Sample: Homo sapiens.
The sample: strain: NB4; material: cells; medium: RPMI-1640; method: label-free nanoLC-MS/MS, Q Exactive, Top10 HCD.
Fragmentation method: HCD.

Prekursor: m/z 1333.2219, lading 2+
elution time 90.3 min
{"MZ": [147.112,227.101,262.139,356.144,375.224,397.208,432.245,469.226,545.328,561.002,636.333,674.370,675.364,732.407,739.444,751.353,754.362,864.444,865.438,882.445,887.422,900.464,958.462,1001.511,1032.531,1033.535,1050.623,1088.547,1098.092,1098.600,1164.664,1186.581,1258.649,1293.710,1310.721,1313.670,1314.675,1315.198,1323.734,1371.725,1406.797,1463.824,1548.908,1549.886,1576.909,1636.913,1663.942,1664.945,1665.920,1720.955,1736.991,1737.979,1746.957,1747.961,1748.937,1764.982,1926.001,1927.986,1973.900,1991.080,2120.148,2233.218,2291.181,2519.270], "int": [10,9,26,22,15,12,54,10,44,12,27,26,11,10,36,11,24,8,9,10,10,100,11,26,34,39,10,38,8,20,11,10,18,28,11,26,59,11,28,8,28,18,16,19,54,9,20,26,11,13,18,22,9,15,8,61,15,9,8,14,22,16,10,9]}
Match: VIQELRPTLNELGISTPEELGLDK at M+1
Conf.: strong, 90%
Mods: none | Elemental formula: C117H198N30O40 | Calculated mass: 2663.4382 Da | Share of listed intensity explained: 68% | Bond coverage: 17 of 23 | From protein: Cytochrome c oxidase subunit 5A, mitochondrial (COX5A, P20674) | Location: 126-149 | Protein's organism: Homo sapiens | Neutral mass: 2664.429 Da (M+1 peak) | Order not shown by the fragments: V1-E4, L5-R6, P7-T8, P17-E18
Assignments:
147.112  y1
227.101  PE internal
262.139  y2
356.144  PEE internal
375.224  y3
432.245  y4
469.226  PEEL internal
545.328  y5
674.370  y6
732.407  b13²⁺
739.444  b6
864.444  y16²⁺
882.445  y8-H2O
900.464  y8
1001.511  y9
1050.623  b9
1088.547  y10
1098.092  y20²⁺
1098.600  y20²⁺ iso1
1164.664  b10
1258.649  y12
1293.710  b11
1323.734  prec-H2O²⁺
1371.725  y13
1406.797  b12
1463.824  b13
1548.908  a14
1576.909  b14
1663.942  b15
1664.945  b15 iso1
1736.991  a16
1746.957  b16-H2O
1747.961  b16-NH3
1764.982  b16
1926.001  y18
1991.080  b18
2120.148  b19
2233.218  b20